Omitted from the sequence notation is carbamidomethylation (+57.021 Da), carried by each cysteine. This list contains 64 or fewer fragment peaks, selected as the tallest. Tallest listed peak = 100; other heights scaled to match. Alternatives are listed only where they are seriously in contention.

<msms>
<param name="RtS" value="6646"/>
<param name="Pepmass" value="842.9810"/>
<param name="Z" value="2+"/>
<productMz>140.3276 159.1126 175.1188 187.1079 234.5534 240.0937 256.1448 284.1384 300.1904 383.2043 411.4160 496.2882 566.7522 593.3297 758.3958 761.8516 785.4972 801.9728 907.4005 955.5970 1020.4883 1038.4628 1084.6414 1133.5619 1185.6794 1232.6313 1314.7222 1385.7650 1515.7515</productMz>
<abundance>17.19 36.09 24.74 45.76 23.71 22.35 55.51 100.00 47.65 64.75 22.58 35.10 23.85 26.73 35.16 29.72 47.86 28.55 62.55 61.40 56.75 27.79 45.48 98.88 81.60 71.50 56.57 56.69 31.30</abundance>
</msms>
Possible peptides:
1. SVLAETEGILQKLQR (confident)
Formula: C73H129N21O24; Theoretical neutral mass: 1683.9519 Da; Cleavages seen: 8 of 14; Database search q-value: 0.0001; Species: Homo sapiens; Neutral mass: 1683.947 Da; Order taken from the database: S1-V2, G8-I9, L10-Q14
Fragment assignments: 159.1126 a2, 175.1188 y1, 187.1079 b2, 300.1904 b3, 785.4972 y6, 955.5970 y8, 1084.6414 y9, 1185.6794 y10, 1314.7222 y11, 1385.7650 y12
Looks chimeric with: AVPWVILSDGDGTVEK/2 at m/z 843.44, with 907.4005 y9, 1133.5619 y11, 1232.6313 y12, 1515.7515 y14

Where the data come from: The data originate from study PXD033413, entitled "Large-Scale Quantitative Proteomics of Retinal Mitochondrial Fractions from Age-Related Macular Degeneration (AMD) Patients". Origin (species): Homo sapiens. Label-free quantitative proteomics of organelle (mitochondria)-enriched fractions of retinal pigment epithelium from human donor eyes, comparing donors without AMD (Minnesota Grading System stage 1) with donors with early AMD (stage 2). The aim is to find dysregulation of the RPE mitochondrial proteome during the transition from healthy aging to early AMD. Sample details: material: retinal pigment epithelium, organelle-enriched fraction; clinical group: no AMD (Minnesota Grading System stage 1). The enzyme used for digestion was trypsin. The data come from Orbitrap Fusion Lumos.